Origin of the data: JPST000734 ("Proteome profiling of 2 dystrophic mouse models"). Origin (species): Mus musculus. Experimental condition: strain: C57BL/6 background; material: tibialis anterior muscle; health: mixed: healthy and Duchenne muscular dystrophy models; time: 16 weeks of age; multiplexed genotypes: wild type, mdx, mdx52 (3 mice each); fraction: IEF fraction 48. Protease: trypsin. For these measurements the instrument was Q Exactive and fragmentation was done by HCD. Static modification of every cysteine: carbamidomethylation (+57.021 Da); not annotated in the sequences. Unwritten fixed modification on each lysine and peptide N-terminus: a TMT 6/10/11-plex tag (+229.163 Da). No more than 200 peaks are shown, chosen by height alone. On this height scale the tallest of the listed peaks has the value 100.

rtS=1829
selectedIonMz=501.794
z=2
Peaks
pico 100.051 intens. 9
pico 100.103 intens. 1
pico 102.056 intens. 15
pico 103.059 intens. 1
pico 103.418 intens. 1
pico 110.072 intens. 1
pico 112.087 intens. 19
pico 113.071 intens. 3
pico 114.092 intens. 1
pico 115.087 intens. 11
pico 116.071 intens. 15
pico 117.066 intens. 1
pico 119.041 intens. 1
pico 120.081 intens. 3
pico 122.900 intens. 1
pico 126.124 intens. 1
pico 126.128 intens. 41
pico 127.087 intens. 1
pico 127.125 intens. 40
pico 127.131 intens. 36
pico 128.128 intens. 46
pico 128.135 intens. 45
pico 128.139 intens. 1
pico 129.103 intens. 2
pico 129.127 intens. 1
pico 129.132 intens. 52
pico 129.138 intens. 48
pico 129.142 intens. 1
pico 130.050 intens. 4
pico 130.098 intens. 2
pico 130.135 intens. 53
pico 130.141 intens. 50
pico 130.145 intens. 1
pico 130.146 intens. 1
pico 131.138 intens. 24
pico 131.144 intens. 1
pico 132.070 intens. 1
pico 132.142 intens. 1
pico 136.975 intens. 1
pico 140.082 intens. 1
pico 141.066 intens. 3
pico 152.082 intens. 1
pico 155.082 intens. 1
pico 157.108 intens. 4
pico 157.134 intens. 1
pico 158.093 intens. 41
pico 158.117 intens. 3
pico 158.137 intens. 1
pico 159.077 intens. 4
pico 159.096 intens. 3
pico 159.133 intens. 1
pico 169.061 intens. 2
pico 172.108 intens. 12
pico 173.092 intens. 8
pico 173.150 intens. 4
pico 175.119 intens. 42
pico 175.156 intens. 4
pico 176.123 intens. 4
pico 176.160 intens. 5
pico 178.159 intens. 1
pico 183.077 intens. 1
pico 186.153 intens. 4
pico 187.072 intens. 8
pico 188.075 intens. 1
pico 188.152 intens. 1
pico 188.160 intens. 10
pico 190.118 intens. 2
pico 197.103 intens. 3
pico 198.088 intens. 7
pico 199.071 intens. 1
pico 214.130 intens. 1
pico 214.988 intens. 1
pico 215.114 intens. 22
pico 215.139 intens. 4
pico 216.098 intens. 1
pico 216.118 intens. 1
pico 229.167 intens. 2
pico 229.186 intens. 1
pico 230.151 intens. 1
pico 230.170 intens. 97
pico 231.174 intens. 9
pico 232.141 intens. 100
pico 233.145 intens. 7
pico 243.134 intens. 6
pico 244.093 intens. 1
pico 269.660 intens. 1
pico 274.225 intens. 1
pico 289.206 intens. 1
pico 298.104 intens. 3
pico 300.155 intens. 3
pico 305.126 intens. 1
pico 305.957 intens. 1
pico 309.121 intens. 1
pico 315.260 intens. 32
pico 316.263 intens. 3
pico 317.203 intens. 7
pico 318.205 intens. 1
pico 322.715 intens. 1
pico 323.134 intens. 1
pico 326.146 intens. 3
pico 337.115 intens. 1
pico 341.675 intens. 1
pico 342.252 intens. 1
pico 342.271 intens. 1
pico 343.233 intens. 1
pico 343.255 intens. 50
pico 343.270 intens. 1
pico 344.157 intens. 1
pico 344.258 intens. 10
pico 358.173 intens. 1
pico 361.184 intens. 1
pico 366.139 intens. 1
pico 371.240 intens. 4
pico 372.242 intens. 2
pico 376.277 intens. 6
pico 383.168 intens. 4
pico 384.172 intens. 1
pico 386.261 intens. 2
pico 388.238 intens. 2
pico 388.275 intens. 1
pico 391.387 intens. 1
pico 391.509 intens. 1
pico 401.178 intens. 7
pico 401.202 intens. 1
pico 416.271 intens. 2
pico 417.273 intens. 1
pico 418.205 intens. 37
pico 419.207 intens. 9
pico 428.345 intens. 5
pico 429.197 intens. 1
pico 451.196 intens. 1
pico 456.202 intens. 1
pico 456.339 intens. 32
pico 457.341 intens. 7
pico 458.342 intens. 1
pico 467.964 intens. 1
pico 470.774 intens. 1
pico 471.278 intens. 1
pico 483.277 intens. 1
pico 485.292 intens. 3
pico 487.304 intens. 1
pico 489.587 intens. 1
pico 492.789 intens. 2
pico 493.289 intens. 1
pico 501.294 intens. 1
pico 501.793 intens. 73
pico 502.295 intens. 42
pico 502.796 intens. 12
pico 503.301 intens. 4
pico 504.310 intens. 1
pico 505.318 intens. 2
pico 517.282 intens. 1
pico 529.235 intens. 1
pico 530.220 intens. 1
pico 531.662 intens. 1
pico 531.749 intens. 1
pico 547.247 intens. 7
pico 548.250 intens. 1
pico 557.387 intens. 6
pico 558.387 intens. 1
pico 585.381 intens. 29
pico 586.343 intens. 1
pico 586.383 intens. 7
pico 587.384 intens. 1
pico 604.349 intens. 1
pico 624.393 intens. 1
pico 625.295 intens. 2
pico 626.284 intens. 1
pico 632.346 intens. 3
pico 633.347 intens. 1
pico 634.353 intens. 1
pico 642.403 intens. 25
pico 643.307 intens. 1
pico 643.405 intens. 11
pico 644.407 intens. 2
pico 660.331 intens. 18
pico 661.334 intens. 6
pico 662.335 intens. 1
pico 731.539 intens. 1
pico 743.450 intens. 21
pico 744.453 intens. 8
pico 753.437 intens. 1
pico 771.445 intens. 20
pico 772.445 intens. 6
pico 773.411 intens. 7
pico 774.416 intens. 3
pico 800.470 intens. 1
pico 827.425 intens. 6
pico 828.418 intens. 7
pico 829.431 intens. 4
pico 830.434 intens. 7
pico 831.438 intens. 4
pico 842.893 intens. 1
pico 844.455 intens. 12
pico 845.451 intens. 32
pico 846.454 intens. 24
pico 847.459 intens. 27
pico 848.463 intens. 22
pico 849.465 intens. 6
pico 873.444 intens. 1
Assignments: [(175.119, "y1"), (232.141, "y2"), (361.184, "y3"), (418.205, "y4"), (547.247, "y5"), (660.331, "y6"), (343.255, "b1"), (456.339, "b2"), (585.381, "b3"), (642.403, "b4"), (771.445, "b5"), (157.108, "y1-H2O"), (158.093, "y1-NH3"), (214.130, "y2-H2O"), (215.114, "y2-NH3"), (344.157, "y3-NH3"), (401.178, "y4-NH3"), (529.235, "y5-H2O"), (530.220, "y5-NH3"), (643.307, "y6-NH3"), (624.393, "b4-H2O"), (753.437, "b5-H2O"), (315.260, "a1"), (428.345, "a2"), (557.387, "a3"), (743.450, "a5"), (492.789, "p-H2O++"), (501.793, "p++"), (159.077, "int EG-CO"), (169.061, "int EG-H2O"), (187.072, "int EG"), (215.139, "int LE-CO"), (243.134, "int LE"), (244.093, "int GEG"), (300.155, "int LEG"), (429.197, "int LEGE"), (102.056, "immonium E"), (112.087, "immonium R-NH3"), (230.170, "cleaved tag"), (126.124, "tag reporter"), (126.128, "tag reporter"), (127.125, "tag reporter"), (127.131, "tag reporter"), (128.128, "tag reporter"), (128.135, "tag reporter"), (128.139, "tag reporter"), (129.127, "tag reporter"), (129.132, "tag reporter"), (129.138, "tag reporter"), (129.142, "tag reporter"), (130.135, "tag reporter"), (130.141, "tag reporter"), (130.145, "tag reporter"), (130.146, "tag reporter"), (131.138, "tag reporter"), (131.144, "tag reporter"), (103.059, "immonium E M+1"), (132.142, "tag reporter M+1"), (176.123, "y1 M+1"), (188.075, "int EG M+1"), (216.118, "y2-NH3 M+1"), (231.174, "cleaved tag M+1"), (233.145, "y2 M+1"), (316.263, "a1 M+1"), (344.258, "b1 M+1"), (419.207, "y4 M+1"), (457.341, "b2 M+1"), (458.342, "b2 M+2"), (493.289, "p-H2O++ M+1"), (502.295, "p++ M+1"), (502.796, "p++ M+2"), (503.301, "p++ M+3"), (548.250, "y5 M+1"), (558.387, "a3 M+1"), (586.383, "b3 M+1"), (587.384, "b3 M+2"), (643.405, "b4 M+1"), (644.407, "b4 M+2"), (661.334, "y6 M+1"), (662.335, "y6 M+2"), (744.453, "a5 M+1"), (772.445, "b5 M+1")]
Interpretation: LLEGEGR
Certainty: very strong
PTMs: only the fixed ones; Molecular formula: C40[13C]4H76N11[15N]O14; Backbone bonds with an ion: 6 of 6; Precursor neutral mass: 1001.573 Da